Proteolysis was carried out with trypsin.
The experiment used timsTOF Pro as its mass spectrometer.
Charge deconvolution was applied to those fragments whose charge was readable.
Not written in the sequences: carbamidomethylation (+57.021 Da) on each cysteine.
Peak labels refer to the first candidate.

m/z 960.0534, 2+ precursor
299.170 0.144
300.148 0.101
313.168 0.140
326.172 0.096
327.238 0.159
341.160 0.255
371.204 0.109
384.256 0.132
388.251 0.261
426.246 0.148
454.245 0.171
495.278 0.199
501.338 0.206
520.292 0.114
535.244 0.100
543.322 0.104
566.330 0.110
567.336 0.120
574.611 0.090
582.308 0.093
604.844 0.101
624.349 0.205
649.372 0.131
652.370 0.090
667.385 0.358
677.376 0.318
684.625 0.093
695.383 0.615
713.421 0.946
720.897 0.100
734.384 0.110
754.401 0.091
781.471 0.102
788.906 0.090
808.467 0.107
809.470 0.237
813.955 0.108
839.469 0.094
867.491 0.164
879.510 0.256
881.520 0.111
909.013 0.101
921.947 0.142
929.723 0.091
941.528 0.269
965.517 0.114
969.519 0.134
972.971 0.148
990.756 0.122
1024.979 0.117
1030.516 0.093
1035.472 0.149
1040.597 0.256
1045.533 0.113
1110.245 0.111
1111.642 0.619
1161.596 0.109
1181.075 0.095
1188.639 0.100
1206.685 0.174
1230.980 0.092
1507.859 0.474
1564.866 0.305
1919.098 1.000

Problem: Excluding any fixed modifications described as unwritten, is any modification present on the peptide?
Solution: No, none.

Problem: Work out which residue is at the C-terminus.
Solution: Lysine, K.

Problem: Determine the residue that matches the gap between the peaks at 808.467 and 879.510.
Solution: A gap of 71.043 fits alanine (A), residue mass 71.037.

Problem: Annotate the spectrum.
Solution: 1919.10 (prec), 713.42 (y6), 1111.64 (y10), 695.38 (b7), 1507.86 (y13), 677.38 (b7-18), 1564.87 (y14), 941.53 (y8), 388.25 (y3), 879.51 (b9), 1040.60 (y9), 341.16 (GPW internal), 501.34 (y4), 1206.69 (b12), 454.25 (LGPW internal), 371.20 (WLA internal), 808.47 (b8), 326.17 (EVP internal), 839.47 (y15^2)

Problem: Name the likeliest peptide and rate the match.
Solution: ALGLGPWLAVEVPDLIQK
Estimated probability: 99%
Next best: none found

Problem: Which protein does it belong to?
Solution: Ubiquitin-fold modifier-conjugating enzyme 1 (Ufc1, Q9CR09), residues 139 to 156.

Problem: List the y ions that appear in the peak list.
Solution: y3, y4, y6, y8, y9, y10, y13, y14 and y15.

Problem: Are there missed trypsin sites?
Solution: Count: 0.